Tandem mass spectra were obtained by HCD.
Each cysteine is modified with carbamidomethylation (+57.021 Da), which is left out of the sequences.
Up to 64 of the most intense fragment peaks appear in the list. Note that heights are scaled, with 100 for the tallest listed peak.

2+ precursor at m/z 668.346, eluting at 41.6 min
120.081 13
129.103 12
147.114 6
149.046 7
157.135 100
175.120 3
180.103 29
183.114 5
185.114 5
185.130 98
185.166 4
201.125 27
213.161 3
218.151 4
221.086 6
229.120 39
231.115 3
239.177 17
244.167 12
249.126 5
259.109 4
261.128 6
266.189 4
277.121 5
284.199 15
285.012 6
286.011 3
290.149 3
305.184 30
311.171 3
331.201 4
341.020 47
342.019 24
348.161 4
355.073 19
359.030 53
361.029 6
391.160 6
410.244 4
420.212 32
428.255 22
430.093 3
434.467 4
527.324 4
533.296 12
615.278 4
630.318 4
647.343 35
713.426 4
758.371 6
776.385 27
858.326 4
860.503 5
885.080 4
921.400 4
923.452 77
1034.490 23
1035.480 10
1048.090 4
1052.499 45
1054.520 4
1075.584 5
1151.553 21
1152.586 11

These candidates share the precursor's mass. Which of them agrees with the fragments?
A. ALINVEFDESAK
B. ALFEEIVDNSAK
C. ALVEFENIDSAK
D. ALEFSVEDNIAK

Which one? C, ALVEFENIDSAK.

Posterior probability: 99%
Identified fragments: 120.081 [immonium F], 129.103 [y1-H2O], 147.114 [y1], 157.135 [a2], 185.130 [b2], 185.166 [internal-LV-CO], 201.125 [y2-NH3], 213.161 [internal-LV], 218.151 [y2], 229.120 [internal-VE], 249.126 [internal-EF-CO], 259.109 [internal-EF-H2O], 266.189 [b3-H2O], 277.121 [internal-EF], 284.199 [b3], 305.184 [y3], 420.212 [y4], 533.296 [y5], 630.318 [y6-NH3], 647.343 [y6], 758.371 [y7-H2O], 776.385 [y7], 923.452 [y8], 1034.490 [y9-H2O], 1035.480 [y9-NH3], 1052.499 [y9]